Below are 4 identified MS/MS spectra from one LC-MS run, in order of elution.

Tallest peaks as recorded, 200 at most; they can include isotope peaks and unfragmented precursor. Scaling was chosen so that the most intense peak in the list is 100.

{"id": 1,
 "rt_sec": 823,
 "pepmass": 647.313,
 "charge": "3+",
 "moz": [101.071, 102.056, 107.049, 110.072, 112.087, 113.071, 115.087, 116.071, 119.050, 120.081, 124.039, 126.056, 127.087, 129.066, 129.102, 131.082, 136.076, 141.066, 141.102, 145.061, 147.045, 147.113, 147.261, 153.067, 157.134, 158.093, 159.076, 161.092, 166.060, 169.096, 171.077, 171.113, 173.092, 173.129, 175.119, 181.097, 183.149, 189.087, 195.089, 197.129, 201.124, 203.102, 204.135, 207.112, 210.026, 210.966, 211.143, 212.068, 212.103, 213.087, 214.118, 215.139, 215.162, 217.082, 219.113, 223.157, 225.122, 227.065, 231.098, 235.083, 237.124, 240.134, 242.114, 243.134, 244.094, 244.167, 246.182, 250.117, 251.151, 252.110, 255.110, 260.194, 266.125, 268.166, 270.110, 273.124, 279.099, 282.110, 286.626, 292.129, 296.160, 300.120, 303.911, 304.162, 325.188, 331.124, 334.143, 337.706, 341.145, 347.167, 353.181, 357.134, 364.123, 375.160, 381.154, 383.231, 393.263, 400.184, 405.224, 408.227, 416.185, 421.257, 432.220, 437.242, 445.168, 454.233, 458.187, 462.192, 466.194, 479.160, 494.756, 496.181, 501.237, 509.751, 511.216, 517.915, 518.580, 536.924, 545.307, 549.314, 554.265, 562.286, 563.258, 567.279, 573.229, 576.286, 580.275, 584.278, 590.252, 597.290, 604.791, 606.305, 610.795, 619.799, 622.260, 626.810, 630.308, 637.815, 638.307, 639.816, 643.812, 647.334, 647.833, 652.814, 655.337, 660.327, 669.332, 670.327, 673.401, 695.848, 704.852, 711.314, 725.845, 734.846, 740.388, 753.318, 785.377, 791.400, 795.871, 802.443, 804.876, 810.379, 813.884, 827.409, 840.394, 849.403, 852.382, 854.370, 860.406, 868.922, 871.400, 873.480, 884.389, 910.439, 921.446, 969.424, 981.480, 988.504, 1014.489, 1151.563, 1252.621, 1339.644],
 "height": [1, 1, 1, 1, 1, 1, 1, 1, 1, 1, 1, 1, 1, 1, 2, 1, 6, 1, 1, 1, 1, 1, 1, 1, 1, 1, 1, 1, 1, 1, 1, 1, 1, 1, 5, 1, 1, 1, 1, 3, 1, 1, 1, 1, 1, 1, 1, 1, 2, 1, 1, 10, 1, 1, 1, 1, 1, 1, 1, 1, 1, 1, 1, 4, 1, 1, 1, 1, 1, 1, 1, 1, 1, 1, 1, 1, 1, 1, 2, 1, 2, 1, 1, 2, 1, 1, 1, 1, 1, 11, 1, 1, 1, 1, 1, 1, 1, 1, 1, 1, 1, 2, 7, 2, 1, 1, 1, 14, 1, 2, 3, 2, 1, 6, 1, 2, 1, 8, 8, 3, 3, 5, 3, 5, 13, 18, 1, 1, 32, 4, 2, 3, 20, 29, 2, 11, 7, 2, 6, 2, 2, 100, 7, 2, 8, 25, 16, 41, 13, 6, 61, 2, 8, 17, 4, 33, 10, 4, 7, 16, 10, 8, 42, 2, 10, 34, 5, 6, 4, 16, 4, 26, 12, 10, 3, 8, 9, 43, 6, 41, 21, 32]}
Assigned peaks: [(175.119, "y1"), (304.162, "y2"), (432.220, "y3"), (545.307, "y4"), (673.401, "y5"), (802.443, "y6"), (873.480, "y7"), (437.242, "y7²⁺"), (988.504, "y8"), (494.756, "y8²⁺"), (1151.563, "y9"), (576.286, "y9²⁺"), (1252.621, "y10"), (626.810, "y10²⁺"), (1339.644, "y11"), (670.327, "y11²⁺"), (734.846, "y12²⁺"), (785.377, "y13²⁺"), (813.884, "y14²⁺"), (849.403, "y15²⁺"), (243.134, "b2"), (158.093, "y1-NH3"), (567.279, "y9-H2O²⁺"), (725.845, "y12-H2O²⁺"), (804.876, "y14-H2O²⁺"), (840.394, "y15-H2O²⁺"), (225.122, "b2-H2O"), (296.160, "b3-H2O"), (353.181, "b4-H2O"), (454.233, "b5-H2O"), (810.379, "b15-NH3²⁺"), (102.056, "a1"), (215.139, "a2"), (129.066, "int AG"), (131.082, "int GT-CO"), (141.066, "int GT-H2O"), (159.076, "int GT"), (161.092, "int ST-CO"), (171.077, "int ST-H2O"), (189.087, "int ST"), (203.102, "int TE-CO"), (213.087, "int TE-H2O"), (217.082, "int ES"), (231.098, "int TE"), (279.099, "int YD"), (101.071, "immonium Q"), (112.087, "immonium R-NH3"), (136.076, "immonium Y")]
First choice: ELAGTESTYDAEKIQER
Probability: 0.99

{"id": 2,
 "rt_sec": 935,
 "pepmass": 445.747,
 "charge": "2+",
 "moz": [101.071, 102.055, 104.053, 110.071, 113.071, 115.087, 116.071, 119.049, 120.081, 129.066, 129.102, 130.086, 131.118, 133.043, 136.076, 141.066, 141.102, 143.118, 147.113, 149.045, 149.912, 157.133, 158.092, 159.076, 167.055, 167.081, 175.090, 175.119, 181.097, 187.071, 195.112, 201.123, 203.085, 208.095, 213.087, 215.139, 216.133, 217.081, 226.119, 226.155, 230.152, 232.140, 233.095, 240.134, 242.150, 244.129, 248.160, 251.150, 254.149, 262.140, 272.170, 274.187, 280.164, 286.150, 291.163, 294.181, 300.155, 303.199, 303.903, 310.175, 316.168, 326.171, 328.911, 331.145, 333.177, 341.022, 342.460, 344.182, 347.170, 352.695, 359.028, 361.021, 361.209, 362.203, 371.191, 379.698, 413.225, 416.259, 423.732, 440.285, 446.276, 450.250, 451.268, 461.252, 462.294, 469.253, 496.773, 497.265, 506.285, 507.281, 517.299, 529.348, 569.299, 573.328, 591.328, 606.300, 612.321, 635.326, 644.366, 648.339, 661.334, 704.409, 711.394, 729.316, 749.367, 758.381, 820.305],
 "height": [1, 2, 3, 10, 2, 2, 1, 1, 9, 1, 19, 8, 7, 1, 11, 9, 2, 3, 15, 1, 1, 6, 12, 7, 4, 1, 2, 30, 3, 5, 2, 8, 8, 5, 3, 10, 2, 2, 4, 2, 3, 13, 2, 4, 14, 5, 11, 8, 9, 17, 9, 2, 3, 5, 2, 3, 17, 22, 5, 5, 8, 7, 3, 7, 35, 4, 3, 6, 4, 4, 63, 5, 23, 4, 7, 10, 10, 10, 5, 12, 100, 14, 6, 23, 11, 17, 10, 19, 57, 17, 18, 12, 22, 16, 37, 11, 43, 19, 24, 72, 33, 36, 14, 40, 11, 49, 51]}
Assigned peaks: [(147.113, "y1"), (248.160, "y2"), (462.294, "y4"), (187.071, "b2"), (300.155, "b3"), (129.102, "y1-H2O"), (130.086, "y1-NH3"), (230.152, "y2-H2O"), (573.328, "y5-H2O"), (159.076, "a2"), (102.055, "immonium E")]
First choice: ADLETLTK
Probability: 0.90

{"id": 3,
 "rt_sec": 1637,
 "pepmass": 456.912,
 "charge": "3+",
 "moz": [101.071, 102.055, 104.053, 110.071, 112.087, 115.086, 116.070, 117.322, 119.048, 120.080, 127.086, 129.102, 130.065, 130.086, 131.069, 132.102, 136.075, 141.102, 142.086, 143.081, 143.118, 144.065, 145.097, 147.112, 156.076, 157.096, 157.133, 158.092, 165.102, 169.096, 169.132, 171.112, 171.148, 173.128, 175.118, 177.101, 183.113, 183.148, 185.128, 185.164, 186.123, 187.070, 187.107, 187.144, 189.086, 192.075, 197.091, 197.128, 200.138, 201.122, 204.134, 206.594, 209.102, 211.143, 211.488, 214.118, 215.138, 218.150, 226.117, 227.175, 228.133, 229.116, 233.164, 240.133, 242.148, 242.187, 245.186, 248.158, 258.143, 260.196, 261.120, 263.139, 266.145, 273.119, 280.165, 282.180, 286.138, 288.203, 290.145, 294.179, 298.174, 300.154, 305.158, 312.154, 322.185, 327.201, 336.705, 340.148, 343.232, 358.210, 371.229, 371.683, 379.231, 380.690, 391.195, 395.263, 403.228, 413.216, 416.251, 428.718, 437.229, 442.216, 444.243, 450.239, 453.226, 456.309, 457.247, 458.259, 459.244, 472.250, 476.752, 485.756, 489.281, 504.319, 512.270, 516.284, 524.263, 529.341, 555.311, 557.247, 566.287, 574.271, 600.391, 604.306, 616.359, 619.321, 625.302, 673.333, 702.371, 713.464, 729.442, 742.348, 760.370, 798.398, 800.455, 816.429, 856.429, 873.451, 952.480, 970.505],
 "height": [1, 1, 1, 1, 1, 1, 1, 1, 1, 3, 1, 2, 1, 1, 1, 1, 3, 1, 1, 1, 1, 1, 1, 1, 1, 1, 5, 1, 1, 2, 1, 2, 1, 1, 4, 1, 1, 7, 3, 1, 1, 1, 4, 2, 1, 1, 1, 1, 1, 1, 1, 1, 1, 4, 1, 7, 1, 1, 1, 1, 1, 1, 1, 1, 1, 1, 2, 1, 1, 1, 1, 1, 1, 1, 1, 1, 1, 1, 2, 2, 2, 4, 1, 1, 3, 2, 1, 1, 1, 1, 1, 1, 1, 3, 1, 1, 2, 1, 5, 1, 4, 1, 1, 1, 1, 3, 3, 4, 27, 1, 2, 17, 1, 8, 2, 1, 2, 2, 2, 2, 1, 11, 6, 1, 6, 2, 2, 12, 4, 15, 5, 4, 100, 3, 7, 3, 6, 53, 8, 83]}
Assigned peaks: [(175.118, "y1"), (322.185, "y2"), (459.244, "y3"), (574.271, "y4"), (673.333, "y5"), (760.370, "y6"), (380.690, "y6²⁺"), (873.451, "y7"), (437.229, "y7²⁺"), (970.505, "y8"), (485.756, "y8²⁺"), (185.128, "b2"), (300.154, "b3"), (158.092, "y1-NH3"), (305.158, "y2-NH3"), (442.216, "y3-NH3"), (557.247, "y4-NH3"), (371.683, "y6-H2O²⁺"), (856.429, "y7-NH3"), (428.718, "y7-NH3²⁺"), (476.752, "y8-H2O²⁺"), (619.321, "y11-H2O²⁺"), (157.133, "a2"), (169.096, "int SV-H2O"), (169.132, "int VP-CO"), (173.128, "int LS-CO"), (183.113, "int LS-H2O"), (183.148, "int PL-CO"), (187.070, "int AD"), (187.107, "int SV"), (197.128, "int VP"), (201.122, "int LS"), (211.143, "int PL"), (280.165, "int PLS-H2O"), (286.138, "int ADV"), (298.174, "int PLS"), (312.154, "int DVP"), (512.270, "int PLSVD"), (110.071, "immonium H"), (112.087, "immonium R-NH3"), (120.080, "immonium F")]
First choice: IADVPLSVDHFR
Probability: 0.99

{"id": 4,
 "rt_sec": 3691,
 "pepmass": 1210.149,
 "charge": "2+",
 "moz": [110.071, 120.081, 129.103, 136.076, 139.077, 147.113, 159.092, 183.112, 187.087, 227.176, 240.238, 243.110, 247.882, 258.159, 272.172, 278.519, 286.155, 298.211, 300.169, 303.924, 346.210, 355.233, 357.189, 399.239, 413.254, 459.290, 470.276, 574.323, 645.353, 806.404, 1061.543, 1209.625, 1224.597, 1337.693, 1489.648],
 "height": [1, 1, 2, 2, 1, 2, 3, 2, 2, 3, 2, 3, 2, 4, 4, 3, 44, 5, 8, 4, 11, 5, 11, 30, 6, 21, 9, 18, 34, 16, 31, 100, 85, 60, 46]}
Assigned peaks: [(147.113, "y1"), (346.210, "y4"), (459.290, "y5"), (574.323, "y6"), (645.353, "y7"), (1061.543, "y11"), (1224.597, "y12"), (1337.693, "y13"), (286.155, "b2"), (399.239, "b3"), (129.103, "y1-H2O"), (258.159, "a2"), (227.176, "int LL"), (243.110, "int AGGG"), (298.211, "int LLA"), (300.169, "int WL"), (413.254, "int WLL"), (136.076, "immonium Y"), (159.092, "immonium W")]
First choice: VWLLAAGGGASVIYTDTVADLGAAK
Probability: 0.90

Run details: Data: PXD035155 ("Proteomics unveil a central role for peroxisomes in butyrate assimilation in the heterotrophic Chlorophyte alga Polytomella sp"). The sample originates from Polytomella sp. SAG 198.80. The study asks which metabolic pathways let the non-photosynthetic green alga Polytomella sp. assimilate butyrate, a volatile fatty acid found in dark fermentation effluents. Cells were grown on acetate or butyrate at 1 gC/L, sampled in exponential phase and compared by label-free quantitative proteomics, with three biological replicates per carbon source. Sample conditions: strain: SAG 198.80; material: cells; medium: HBP medium with butyrate (1 gC/L); time: exponential growth phase. For digestion, trypsin was used. Instrument used: Q Exactive HF.